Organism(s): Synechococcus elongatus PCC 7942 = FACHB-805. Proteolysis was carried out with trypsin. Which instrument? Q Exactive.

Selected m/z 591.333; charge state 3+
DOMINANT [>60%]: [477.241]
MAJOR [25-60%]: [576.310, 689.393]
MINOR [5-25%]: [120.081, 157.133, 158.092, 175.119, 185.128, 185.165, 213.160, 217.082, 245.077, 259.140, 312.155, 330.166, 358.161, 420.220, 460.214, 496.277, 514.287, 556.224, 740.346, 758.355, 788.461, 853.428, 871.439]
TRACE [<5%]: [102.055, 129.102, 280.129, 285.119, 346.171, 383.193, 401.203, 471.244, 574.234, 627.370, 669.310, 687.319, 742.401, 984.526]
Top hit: LALSEIDEIVLVGGSTR (confidence 99%)
Elemental formula: C77H134N20O27
Monoisotopic mass: 1770.9727 Da
Backbone bonds with an ion: 11 of 16
Precursor neutral mass: 1770.977 Da
Order not fixed by the main ion series: L1-A2, L3-E5, G14-T16
Explained peaks: 477.241 [y5], 576.310 [y6], 689.393 [y7], 420.220 [y4], 185.165 [int(IV-CO)], 185.128 [b2], 788.461 [y8], 175.119 [y1], 871.439 [b8], 157.133 [a2], 213.160 [int(IV)], 358.161 [int(EID)], 245.077 [int(DE)], 312.155 [int(LSE-H2O)], 514.287 [b5], 217.082 [int(SE)], 330.166 [int(LSE)], 460.214 [y5-NH3], 158.092 [y1-NH3], 853.428 [b8-H2O], 259.140 [y2-NH3], 496.277 [b5-H2O], 102.055 [imm E], 401.203 [int(ALSE)], 984.526 [b9], 742.401 [b7], 627.370 [b6], 471.244 [int(IDEI)], 346.171 [y3-NH3]